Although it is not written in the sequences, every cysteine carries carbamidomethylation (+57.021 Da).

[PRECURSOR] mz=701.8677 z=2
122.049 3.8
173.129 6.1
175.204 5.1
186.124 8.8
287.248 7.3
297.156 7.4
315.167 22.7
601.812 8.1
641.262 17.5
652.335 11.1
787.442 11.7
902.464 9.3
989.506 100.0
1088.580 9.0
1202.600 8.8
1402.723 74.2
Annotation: 173.13 (a2), 297.16 (b3-H2O), 315.17 (b3), 601.81 (y11++), 652.34 (y12++), 787.44 (y7), 902.46 (y8), 989.51 (y9), 1088.58 (y10), 1202.60 (y11), 1402.72 (prec)
Call: VTNVSDVVNRGDK
Chance of being right: 99%
Modified residues: none
Chemical formula: C57H99N19O22
Theoretical neutral mass: 1401.7212 Da
Precursor mass error: -0.3 ppm
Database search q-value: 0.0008
Precursor neutral mass: 1401.721 Da

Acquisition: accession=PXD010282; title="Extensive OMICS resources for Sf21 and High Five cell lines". Organisms in this study: Spodoptera frugiperda and Trichoplusia ni. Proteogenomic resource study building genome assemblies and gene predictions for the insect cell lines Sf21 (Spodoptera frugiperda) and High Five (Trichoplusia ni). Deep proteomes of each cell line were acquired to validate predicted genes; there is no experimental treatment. Sample conditions: strain: High Five; material: cells; extract: tryptic peptides, high pH reversed-phase prefractionated; method: MaxQuant Andromeda peak list, HCD FTMS. The proteins underwent trypsin digestion. Charge deconvolution was applied to those fragments whose charge was readable.